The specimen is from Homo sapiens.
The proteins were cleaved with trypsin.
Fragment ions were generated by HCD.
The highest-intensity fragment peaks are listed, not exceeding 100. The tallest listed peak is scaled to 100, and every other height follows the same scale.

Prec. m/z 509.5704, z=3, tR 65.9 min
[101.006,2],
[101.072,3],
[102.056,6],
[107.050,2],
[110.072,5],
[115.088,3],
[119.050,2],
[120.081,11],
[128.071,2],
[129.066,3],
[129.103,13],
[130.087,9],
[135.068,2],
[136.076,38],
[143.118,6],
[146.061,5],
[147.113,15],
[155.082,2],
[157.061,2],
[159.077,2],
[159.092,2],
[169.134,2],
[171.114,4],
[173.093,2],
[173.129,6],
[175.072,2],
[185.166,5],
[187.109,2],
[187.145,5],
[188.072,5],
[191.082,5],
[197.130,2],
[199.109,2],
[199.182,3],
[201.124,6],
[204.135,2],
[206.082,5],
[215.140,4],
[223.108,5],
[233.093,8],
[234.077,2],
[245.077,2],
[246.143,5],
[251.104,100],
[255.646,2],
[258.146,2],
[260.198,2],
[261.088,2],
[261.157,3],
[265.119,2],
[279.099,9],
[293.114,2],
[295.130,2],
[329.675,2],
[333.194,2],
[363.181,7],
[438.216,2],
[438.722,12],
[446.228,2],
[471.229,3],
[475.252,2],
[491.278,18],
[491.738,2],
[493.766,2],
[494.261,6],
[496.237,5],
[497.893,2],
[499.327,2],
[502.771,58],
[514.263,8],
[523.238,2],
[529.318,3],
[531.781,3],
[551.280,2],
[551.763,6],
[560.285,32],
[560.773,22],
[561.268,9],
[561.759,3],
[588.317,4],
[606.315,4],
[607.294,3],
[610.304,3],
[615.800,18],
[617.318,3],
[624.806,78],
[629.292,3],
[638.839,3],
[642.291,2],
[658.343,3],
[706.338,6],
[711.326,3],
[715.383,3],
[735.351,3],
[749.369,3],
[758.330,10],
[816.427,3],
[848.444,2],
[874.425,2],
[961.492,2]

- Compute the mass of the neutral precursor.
  A neutral mass of 1525.689 Da follows from (m/z − 1.00728) × 3.

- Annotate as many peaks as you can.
  102.056 E immonium, 129.103 y1-H2O, 130.087 y1-NH3, 136.076 Y immonium, 147.113 y1, 187.109 y2-NH3, 204.135 y2, 245.077 int(ED), 246.143 y4^2+, 251.104 a2, 261.088 b2-H2O, 265.119 int(YE-CO), 279.099 b2, 293.114 int(YE), 446.228 y7^2+, 471.229 y11^3+, 491.278 y4, 493.766 y8-H2O^2+, 494.261 y8-NH3^2+, 502.771 y8^2+, 514.263 int(EDLR), 551.280 y9-H2O^2+, 560.285 y9^2+, 615.800 y10-H2O^2+, 624.806 y10^2+, 706.338 y11^2+, 735.351 y6, 874.425 y7-NH3

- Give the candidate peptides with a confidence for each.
  DYEDLREDMRGK
Chance of being right: 0.99